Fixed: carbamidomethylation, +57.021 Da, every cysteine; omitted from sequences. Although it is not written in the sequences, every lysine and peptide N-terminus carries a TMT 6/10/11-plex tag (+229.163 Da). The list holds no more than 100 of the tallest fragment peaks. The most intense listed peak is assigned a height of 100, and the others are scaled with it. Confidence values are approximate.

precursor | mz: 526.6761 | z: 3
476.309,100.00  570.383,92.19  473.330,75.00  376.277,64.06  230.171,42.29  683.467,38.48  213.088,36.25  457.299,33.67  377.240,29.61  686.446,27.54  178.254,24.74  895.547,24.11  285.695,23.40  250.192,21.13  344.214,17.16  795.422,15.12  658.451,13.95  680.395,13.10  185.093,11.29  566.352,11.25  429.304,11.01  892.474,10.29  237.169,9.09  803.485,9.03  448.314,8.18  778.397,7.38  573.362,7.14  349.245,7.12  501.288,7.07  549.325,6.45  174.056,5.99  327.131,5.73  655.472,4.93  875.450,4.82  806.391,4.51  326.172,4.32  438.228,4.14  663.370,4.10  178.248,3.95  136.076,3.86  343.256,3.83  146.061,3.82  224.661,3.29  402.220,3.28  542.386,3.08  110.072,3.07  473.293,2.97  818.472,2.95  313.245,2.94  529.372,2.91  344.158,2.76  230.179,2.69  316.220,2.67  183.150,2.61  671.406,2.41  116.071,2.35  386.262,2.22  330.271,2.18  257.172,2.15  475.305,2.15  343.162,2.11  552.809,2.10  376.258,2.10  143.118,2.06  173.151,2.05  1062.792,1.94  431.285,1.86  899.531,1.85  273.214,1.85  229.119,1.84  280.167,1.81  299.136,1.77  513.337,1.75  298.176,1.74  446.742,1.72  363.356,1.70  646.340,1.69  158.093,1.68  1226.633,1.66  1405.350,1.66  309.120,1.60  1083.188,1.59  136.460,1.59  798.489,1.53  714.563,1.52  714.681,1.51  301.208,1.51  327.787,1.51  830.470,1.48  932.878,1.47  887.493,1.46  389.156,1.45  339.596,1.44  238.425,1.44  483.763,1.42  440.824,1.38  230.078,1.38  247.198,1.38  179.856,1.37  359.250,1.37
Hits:
1. NILIPDLPPK, probability 0.99
Modifications: only the fixed ones
Chemical formula: C69[13C]8H130N14[15N]2O18
Calculated mass: 1576.9958 Da
Mass error: +6.7 ppm
Explained intensity: 52%
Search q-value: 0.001
Source protein: DUF4349 domain-containing protein (Dhaf_2837, B8FXE2)
Position in protein: 60-69
Protein's organism: Desulfitobacterium hafniense
Neutral mass: 1577.006 Da
Order not fixed by the main ion series: none
Fragment ions: 376.277 (y1), 473.330 (y2), 237.169 (y2^2+), 285.695 (y3^2+), 798.489 (y5), 344.214 (b1), 457.299 (b2), 570.383 (b3), 683.467 (b4), 895.547 (b6), 359.250 (y1-17), 316.220 (a1), 429.304 (a2), 542.386 (a3), 655.472 (a4), 185.093 (int. PD-28), 213.088 (int. PD), 229.119 (int. DL), 326.172 (int. IPD), 230.171 (cleaved tag)

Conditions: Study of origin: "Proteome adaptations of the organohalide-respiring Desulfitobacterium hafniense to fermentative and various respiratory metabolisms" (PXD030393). The sample material stems from Desulfitobacterium hafniense DCB-2. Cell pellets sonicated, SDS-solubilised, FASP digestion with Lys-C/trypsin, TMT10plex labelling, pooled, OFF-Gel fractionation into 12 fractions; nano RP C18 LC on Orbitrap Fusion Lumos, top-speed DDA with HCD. The sample: strain: DCB-2; material: cells; extract: OFF-Gel peptide fraction; fraction: 05. Digestion: trypsin. Instrument: Orbitrap Fusion Lumos, HCD.